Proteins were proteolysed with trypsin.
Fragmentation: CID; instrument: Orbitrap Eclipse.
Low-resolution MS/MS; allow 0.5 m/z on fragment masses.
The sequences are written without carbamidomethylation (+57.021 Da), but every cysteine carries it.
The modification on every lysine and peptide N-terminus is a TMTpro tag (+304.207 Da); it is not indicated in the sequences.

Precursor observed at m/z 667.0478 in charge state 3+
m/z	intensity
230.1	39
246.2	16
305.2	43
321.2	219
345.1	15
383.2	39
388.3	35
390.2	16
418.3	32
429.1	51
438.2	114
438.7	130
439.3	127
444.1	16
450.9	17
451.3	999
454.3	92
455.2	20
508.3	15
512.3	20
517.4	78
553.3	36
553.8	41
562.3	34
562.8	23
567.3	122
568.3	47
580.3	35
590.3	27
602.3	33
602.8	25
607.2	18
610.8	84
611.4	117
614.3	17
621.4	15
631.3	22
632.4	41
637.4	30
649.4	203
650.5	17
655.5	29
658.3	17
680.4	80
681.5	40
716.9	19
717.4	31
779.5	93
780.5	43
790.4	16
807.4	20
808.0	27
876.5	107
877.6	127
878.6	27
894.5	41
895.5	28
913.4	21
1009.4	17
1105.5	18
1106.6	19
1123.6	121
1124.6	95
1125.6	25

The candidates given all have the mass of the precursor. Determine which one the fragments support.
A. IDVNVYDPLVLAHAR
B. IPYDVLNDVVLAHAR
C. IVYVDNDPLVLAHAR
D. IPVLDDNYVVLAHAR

C
Matching the b and y ions to the spectrum gives 13 for A, 7 for B, 18 for C and 8 for D.

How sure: 0.99
Fragment assignments:
m/z 383.2: y3
m/z 418.3: b1
m/z 438.7: y8(2+)
m/z 454.3: y4
m/z 455.2: y4 13C
m/z 517.4: b2
m/z 562.3: b7(2+)
m/z 567.3: y5
m/z 568.3: y5 13C
m/z 610.8: y11(2+) or b8(2+)
m/z 649.4: y6-17
m/z 650.5: y6-17 13C
m/z 680.4: b3
m/z 681.5: b3 13C
m/z 779.5: y7 or b4
m/z 876.5: y8
m/z 877.6: b13(2+)
m/z 894.5: b5
m/z 895.5: b5 13C
m/z 1123.6: b7
m/z 1124.6: b7 13C